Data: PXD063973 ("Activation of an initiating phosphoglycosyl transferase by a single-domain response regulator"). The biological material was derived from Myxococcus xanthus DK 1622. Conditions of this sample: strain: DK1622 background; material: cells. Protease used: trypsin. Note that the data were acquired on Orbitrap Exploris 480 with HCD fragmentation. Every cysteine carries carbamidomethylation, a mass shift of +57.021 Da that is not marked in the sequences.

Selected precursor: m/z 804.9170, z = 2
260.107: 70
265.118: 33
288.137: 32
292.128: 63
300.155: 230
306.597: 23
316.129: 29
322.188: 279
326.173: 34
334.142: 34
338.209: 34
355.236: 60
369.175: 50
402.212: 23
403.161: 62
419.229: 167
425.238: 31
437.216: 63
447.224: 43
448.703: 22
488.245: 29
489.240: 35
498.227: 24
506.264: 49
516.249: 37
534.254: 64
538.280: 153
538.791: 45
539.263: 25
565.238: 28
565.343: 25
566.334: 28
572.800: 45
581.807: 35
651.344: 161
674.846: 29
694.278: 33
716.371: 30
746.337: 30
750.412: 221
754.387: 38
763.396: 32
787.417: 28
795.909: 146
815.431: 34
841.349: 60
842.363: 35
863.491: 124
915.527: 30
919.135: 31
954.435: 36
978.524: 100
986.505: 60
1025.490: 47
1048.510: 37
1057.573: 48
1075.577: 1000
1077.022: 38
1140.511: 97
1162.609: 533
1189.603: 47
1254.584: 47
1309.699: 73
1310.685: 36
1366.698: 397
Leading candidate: LEGFSPDIVLTDFR
P(correct): 99%
Other possibilities: nothing close
Chemical formula: C74H113N17O23 | Monoisotopic mass: 1607.8195 Da | Precursor mass error: -0.0 ppm | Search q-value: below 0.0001 | Measured neutral mass: 1607.819 Da
Ions assigned:
m/z 292.128: internal GFS
m/z 300.155: b3
m/z 316.129: internal EGF-H2O
m/z 322.188: y2
m/z 326.173: internal PDI
m/z 334.142: internal EGF
m/z 419.229: a4
m/z 425.238: internal PDIV
m/z 437.216: y3
m/z 447.224: b4
m/z 506.264: a5
m/z 516.249: b5-H2O
m/z 534.254: b5
m/z 572.800: y10-H2O++
m/z 581.807: y10++
m/z 651.344: y5
m/z 674.846: y12-H2O++
m/z 746.337: b7
m/z 750.412: y6
m/z 795.909: precursor-H2O++
m/z 863.491: y7
m/z 978.524: y8
m/z 1057.573: y9-H2O
m/z 1075.577: y9
m/z 1162.609: y10
m/z 1366.698: y12